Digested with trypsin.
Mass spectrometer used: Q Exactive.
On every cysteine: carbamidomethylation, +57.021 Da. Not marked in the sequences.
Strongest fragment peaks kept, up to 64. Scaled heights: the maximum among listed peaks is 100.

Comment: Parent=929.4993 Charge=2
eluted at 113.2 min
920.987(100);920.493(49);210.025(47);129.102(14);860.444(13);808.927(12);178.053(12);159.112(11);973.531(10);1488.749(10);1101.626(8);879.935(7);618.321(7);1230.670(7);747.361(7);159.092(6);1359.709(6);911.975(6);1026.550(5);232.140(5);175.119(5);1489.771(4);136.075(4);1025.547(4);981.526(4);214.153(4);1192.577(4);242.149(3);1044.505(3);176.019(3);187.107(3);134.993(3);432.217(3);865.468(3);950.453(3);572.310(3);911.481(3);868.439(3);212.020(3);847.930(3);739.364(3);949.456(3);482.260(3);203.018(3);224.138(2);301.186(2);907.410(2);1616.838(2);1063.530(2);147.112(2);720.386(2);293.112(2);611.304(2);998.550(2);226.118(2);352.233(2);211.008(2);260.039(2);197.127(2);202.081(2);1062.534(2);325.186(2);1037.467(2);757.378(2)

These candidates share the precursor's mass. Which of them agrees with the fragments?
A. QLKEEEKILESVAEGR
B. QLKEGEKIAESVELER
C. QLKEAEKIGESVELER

Option A: QLKEEEKILESVAEGR.

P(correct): 0.99
Labelled peaks: internal SV-CO (159.112), y1 (175.119), internal SV (187.107), a2 (214.153), b2-H2O (224.138), y2 (232.140), b2 (242.149), b3-H2O (352.233), y4 (432.217), b4-NH3 (482.260), b5-NH3 (611.304), y6 (618.321), b6-H2O (739.364), y7 (747.361), b6 (757.378), y14^2+ (808.927), y8 (860.444), y15^2+ (865.468), b7-NH3 (868.439), p-H2O^2+ (920.493), p-NH3^2+ (920.987), y9 (973.531), b8-NH3 (981.526), b8 (998.550), y10 (1101.626), y11 (1230.670), y12 (1359.709), y13 (1488.749), y14 (1616.838)